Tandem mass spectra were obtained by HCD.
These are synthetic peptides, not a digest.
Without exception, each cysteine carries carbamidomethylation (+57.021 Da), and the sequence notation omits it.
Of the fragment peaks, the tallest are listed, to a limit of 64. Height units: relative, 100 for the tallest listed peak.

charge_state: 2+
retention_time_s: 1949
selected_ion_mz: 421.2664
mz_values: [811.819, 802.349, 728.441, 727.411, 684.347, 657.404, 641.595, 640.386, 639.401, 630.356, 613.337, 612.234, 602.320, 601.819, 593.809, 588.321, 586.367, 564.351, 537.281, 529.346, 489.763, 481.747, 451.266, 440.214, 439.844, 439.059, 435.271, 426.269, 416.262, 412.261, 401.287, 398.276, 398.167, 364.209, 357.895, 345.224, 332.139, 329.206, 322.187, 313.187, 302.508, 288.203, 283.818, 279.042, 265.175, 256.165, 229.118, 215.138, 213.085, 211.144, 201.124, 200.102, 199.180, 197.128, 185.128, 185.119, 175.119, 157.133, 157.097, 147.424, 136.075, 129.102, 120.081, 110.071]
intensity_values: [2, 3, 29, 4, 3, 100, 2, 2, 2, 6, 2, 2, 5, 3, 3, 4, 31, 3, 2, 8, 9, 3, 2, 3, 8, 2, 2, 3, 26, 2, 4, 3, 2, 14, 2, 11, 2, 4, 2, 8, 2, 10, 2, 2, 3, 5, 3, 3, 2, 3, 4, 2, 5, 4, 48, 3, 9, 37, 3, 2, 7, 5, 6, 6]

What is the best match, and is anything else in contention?
LAAGLAGLR
Confidence: high

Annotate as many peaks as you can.
175.119: y1; 288.203: y2; 345.224: y3; 416.262: y4; 529.346: y5; 265.175: y5(2+); 586.367: y6; 657.404: y7; 329.206: y7(2+); 728.441: y8; 185.128: b2; 256.165: b3; 313.187: b4; 426.269: b5; 157.133: a2; 398.276: a5; 412.261: p-18(2+); 200.102: int AAG

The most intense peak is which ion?
m/z 657.404 = y7; the last 7 residues (AGLAGLR), charge 1+.